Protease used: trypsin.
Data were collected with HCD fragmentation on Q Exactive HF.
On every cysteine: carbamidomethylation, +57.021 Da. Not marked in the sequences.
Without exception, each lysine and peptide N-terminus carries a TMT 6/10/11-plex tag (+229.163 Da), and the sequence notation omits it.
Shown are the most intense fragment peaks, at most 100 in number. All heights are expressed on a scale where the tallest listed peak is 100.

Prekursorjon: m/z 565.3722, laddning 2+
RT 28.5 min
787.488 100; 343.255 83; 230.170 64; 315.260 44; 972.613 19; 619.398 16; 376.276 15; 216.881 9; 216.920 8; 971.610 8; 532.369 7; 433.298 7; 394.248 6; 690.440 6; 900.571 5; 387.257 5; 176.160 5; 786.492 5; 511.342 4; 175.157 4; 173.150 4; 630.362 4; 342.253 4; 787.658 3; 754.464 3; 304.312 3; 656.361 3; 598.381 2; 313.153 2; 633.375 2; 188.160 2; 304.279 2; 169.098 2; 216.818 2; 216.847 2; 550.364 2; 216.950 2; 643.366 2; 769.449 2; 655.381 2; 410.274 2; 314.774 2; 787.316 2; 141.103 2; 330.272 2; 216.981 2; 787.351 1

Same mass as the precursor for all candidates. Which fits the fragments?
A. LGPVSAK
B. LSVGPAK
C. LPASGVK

LPASGVK, labeled C. For the b and y ions, the match counts are 5 for A, 5 for B and 10 for C.

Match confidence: high
Fragment annotation: 141.103 (internal PA-CO), 169.098 (internal PA), 230.170 (whole tag), 313.153 (internal PASG), 315.260 (a1), 343.255 (b1), 376.276 (y1), 394.248 (y6^2+), 511.342 (b3), 532.369 (y3), 598.381 (b4), 619.398 (y4), 690.440 (y5), 754.464 (b6), 787.488 (y6)